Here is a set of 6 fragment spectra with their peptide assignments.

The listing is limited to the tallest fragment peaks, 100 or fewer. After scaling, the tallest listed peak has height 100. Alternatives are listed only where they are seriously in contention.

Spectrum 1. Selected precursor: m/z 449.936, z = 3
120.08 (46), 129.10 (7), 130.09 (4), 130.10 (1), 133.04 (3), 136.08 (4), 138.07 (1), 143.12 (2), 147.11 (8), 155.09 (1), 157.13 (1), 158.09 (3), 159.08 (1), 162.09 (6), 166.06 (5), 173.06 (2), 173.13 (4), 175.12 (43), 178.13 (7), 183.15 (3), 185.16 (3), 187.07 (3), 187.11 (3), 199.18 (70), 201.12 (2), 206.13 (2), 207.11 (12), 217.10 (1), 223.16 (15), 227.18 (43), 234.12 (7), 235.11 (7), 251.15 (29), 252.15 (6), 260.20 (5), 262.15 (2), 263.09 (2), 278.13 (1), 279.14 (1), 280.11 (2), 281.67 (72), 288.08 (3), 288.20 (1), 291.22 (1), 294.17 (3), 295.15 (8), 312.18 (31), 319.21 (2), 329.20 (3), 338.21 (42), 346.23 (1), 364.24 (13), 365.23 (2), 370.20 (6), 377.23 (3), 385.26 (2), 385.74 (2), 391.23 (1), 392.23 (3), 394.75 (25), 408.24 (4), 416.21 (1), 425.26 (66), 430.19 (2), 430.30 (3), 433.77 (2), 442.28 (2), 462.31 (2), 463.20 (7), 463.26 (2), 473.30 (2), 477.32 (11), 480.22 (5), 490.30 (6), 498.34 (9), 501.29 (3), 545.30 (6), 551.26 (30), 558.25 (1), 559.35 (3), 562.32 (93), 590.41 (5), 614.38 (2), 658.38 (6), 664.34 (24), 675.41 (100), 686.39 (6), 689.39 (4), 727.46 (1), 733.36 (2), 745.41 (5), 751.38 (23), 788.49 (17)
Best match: KVYVIGEEGILK - 0.90
Share of listed intensity explained: 5%
Identified fragments: y1-H2O (129.10); y1-NH3 (130.09); imm Y (136.08); y1 (147.11); y2 (260.20); b3 (391.23); y4 (430.30); a4 (462.31); b4 (490.30); y5 (559.35); y7 (745.41)

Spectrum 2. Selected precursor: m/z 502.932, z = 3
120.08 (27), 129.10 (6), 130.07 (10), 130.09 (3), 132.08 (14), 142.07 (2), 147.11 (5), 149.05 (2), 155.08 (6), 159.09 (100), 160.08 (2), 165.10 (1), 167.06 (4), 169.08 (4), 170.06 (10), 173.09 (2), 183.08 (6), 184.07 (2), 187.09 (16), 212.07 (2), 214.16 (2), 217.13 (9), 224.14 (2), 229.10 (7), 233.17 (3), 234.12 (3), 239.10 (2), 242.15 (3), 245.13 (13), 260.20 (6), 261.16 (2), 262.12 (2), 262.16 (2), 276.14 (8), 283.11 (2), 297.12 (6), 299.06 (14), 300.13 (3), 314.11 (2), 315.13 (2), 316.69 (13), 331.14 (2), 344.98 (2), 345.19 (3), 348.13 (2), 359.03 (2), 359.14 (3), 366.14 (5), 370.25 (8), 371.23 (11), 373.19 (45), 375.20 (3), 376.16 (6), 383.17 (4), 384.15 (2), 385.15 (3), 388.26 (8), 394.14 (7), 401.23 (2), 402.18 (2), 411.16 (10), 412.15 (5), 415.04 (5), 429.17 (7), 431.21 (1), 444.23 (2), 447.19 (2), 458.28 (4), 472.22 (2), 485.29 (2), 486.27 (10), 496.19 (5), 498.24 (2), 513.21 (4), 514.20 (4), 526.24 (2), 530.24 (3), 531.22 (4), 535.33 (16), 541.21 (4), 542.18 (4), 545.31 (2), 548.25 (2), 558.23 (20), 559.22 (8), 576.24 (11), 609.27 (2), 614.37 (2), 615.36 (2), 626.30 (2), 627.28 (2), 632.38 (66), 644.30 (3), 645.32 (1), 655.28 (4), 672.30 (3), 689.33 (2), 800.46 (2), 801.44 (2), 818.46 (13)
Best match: EANNFLWPFQLK - 0.99
Share of listed intensity explained: 69%
Identified fragments: imm F (120.08); y1-H2O (129.10); y1-NH3 (130.09); y1 (147.11); imm W (159.09); a2 (173.09); b2-H2O (183.08); internal QL-CO (214.16); internal PF-CO (217.13); internal NN (229.10); internal FL-CO (233.17); internal NF-CO (234.12); internal QL (242.15); internal PF (245.13); y2 (260.20); internal FL (261.16); internal NF (262.12); internal FQ (276.14); b3-H2O (297.12); internal ANN (300.13); b3 (315.13); y5++ (316.69); y3-H2O (370.25); y3-NH3 (371.23); internal PFQ (373.19); internal NNF (376.16); y3 (388.26); b4-H2O (411.16); b4-NH3 (412.15); b4 (429.17); internal WPF (431.21); internal PFQL (486.27); y4 (535.33); a5 (548.25); b5-H2O (558.23); b5 (576.24); y5-NH3 (615.36); y5 (632.38); b6-NH3 (672.30); b6 (689.33); y6-NH3 (801.44); y6 (818.46)

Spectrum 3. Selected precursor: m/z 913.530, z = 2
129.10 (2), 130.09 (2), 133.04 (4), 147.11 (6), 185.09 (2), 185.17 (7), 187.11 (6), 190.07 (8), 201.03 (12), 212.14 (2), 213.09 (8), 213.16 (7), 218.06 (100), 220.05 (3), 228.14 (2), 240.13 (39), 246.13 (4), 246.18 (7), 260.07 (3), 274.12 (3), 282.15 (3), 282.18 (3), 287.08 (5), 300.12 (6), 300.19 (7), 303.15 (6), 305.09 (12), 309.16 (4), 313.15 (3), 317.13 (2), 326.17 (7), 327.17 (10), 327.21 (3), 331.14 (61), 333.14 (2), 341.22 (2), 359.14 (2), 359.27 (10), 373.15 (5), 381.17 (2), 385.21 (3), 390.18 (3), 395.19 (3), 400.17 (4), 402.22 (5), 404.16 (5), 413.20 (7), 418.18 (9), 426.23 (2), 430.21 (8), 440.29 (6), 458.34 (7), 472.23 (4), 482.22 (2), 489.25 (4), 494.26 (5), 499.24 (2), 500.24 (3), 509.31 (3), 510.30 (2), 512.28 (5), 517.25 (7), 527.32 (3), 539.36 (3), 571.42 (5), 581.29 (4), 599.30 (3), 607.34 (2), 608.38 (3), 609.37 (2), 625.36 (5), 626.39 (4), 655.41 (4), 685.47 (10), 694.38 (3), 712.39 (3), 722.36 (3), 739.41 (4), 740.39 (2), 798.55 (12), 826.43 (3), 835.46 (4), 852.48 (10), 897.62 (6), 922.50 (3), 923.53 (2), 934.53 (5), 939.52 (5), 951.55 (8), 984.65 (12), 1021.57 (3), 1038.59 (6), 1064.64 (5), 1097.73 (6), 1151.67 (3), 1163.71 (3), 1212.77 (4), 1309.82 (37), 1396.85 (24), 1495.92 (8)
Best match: GC[Carbamidomethyl]IVSPDLSVLNLVIVK - 0.99
Share of listed intensity explained: 64%
Identified fragments: y1-H2O (129.10); y1-NH3 (130.09); imm C(cam) (133.04); y1 (147.11); internal SP (185.09); internal IV-CO (185.17); internal VS (187.11); a2 (190.07); internal PD (213.09); internal IV (213.16); b2 (218.06); internal LN (228.14); internal C[Carbamidomethyl]I-CO (246.13); y2 (246.18); internal C[Carbamidomethyl]I (274.12); internal IVS-H2O (282.18); internal SPD (300.12); internal IVS (300.19); a3 (303.15); internal PDL (326.17); internal VLN (327.21); b3 (331.14); internal LNL (341.22); y3 (359.27); a4 (402.22); internal SPDL (413.20); b4 (430.21); internal VLNL (440.29); y4 (458.34); a5 (489.25); b5-H2O (499.24); internal PDLSV (512.28); b5 (517.25); y5 (571.42); internal PDLSVL (625.36); y12++ (655.41); y6 (685.47); y7 (798.55); y8 (897.62); y9 (984.65); y10 (1097.73); y11 (1212.77); y12 (1309.82); y13 (1396.85); y14 (1495.92)

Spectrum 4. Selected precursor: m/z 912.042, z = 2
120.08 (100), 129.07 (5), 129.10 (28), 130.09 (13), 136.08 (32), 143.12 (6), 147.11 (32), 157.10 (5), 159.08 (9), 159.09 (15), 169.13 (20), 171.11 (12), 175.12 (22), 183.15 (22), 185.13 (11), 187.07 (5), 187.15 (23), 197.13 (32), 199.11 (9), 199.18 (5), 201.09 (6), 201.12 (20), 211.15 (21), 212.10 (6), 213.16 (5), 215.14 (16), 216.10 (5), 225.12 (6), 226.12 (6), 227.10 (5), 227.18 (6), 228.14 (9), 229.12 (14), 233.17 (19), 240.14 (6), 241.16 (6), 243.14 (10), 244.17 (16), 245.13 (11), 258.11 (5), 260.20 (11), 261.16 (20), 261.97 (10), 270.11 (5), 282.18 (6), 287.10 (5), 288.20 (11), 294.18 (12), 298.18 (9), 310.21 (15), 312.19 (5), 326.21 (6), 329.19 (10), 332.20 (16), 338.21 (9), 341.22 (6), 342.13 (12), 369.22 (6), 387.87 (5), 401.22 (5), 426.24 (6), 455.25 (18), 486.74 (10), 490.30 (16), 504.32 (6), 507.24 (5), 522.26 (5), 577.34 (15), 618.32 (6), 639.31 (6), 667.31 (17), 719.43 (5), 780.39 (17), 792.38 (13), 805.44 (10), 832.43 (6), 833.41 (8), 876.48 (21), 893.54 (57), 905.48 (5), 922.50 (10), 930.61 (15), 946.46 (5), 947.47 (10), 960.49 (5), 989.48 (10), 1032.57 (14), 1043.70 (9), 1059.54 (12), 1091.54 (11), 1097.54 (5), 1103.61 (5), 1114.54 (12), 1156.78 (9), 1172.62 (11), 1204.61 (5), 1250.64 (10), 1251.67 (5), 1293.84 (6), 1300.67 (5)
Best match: DATIEHLLPIFLSLLK - 0.99
Share of listed intensity explained: 24%
Identified fragments: imm F (120.08); y1-H2O (129.10); y1-NH3 (130.09); y1 (147.11); a2 (159.08); b2 (187.07); y2 (260.20); b3-H2O (270.11); a6 (639.31); b6 (667.31); b7 (780.39); y8 (930.61); y9 (1043.70); b10 (1103.61); y10 (1156.78); y11 (1293.84)

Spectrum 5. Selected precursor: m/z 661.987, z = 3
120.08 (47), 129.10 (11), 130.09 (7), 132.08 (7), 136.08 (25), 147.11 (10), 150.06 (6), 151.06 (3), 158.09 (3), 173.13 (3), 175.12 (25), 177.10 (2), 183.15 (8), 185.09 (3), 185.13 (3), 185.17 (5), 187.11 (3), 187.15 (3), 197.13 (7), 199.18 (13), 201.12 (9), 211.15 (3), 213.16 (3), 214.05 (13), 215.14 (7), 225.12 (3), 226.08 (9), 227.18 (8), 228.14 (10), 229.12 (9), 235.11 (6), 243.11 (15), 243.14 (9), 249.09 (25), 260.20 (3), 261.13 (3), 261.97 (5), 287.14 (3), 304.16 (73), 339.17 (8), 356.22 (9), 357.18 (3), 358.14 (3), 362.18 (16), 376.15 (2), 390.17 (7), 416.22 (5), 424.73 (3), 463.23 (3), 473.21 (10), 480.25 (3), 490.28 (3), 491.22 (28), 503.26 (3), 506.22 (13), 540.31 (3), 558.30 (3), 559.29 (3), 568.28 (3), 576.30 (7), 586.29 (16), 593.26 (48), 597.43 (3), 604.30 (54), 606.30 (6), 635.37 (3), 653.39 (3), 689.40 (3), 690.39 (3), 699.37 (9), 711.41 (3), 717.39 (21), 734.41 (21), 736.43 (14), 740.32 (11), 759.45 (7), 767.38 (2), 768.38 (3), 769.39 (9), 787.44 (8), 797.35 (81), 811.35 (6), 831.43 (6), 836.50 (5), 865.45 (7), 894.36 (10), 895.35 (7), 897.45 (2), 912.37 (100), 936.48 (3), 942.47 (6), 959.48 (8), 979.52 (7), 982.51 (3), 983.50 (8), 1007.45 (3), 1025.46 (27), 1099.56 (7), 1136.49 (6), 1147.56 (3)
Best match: TM[Oxidation]LELLNQLDGFSSDER - 0.99
Share of listed intensity explained: 72%
Identified fragments: imm F (120.08); y1-NH3 (158.09); y1 (175.12); b2-CH4SO (185.09); internal LL-CO (199.18); internal LD-CO (201.12); internal LE-CO (215.14); internal LE-H2O (225.12); internal LL (227.18); internal LN (228.14); internal LD (229.12); internal FS (235.11); internal NQ (243.11); internal LE (243.14); b2 (249.09); internal M[Oxidation]L (261.13); y2-NH3 (287.14); y2 (304.16); internal LEL (356.22); internal QLD (357.18); b3 (362.18); y7-H2O++ (390.17); a4 (463.23); b4-H2O (473.21); b4 (491.22); y4 (506.22); b5-CH4SO (540.31); a5 (576.30); b5-H2O (586.29); y5 (593.26); b5 (604.30); b6-CH4SO (653.39); a6 (689.40); b6-H2O (699.37); b6 (717.39); y6 (740.32); y7 (797.35); b7 (831.43); y8-H2O (894.36); y8-NH3 (895.35); y8 (912.37); b8-NH3 (942.47); b8 (959.48); y9-H2O (1007.45); y9 (1025.46); y10-NH3 (1136.49)

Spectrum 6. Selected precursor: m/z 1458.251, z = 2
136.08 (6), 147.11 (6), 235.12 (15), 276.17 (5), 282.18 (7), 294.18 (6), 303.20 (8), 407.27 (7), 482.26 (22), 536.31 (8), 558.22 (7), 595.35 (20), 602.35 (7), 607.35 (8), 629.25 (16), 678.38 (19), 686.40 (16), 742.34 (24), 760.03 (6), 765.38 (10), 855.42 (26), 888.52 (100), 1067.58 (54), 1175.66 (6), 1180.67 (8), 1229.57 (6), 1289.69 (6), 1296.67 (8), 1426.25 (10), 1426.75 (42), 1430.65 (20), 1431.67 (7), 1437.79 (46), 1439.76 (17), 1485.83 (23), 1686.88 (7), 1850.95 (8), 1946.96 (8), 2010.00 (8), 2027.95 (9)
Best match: YC[Carbamidomethyl]PHALINM[Oxidation]ISNPVNSTVPIAAEIFK - 0.99
Share of listed intensity explained: 61%
Identified fragments: imm Y (136.08); y1 (147.11); internal PH (235.12); y2-H2O (276.17); y2 (294.18); y3 (407.27); internal PIAAE (482.26); y4 (536.31); b4 (558.22); internal PIAAEI (595.35); y5 (607.35); b5 (629.25); y6 (678.38); b6 (742.34); b7 (855.42); y8 (888.52); y11 (1175.66); b10 (1229.57); y12 (1289.69); y24++ (1296.67); precursor-CH4SO++ (1426.25); b12 (1430.65); y14 (1485.83); y16 (1686.88); b18 (2027.95)

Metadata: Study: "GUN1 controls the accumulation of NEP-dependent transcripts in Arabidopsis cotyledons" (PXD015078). Taxonomy: Arabidopsis thaliana. Soluble protein extracts from 6-day-old seedlings grown on plates with or without the plastid translation inhibitor lincomycin were analysed by DDA proteomics to find chloroplast transit peptide fragments. Wild type and gun1 mutants were compared; the runs here are wild type (Col-0) only. The protein sample was treated with trypsin for digestion. Instrument = Q Exactive.